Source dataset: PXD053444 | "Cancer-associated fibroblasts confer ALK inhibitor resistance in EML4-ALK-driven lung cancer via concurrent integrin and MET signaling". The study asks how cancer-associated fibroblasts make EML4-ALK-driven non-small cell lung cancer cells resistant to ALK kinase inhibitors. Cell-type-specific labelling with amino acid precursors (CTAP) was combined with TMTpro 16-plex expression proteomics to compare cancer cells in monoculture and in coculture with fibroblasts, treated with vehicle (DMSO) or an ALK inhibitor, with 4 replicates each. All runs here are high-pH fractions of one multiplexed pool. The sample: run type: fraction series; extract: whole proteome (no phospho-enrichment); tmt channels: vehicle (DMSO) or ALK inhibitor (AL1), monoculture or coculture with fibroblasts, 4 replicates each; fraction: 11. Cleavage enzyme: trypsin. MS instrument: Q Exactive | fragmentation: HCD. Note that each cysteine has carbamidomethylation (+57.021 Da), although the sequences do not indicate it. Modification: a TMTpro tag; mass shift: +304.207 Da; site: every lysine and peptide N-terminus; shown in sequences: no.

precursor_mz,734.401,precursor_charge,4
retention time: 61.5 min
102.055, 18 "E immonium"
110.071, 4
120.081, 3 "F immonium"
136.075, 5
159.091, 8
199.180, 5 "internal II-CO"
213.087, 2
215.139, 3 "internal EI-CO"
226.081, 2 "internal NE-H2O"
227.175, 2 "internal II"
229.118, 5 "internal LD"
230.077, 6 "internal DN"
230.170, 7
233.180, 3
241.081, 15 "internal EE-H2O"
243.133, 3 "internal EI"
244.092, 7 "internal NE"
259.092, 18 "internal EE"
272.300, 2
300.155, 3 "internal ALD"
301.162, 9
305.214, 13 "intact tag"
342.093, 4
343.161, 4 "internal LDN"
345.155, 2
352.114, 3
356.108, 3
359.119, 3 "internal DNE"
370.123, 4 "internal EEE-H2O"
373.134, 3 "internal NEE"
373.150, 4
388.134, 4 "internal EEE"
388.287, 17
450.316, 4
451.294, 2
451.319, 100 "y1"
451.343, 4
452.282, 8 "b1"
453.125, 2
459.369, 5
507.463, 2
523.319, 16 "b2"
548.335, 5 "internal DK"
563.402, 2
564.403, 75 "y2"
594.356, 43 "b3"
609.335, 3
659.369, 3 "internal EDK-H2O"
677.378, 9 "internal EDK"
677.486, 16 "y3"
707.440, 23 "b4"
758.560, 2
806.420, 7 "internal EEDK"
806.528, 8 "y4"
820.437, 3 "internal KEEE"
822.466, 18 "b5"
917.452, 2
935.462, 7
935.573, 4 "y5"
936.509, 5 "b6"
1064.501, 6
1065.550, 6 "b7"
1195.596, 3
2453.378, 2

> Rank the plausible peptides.
FAALDNEEEDKEEEIIK (99%)

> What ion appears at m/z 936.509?
At m/z 936.509 the ion is b6, which denotes the first 6 residues (FAALDN), charge 1+.

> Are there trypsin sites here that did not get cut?
Yes: after K11 (1 in all).

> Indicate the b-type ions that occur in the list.
b1, b2, b3, b4, b5, b6 and b7.

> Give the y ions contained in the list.
y1, y2, y3, y4 and y5.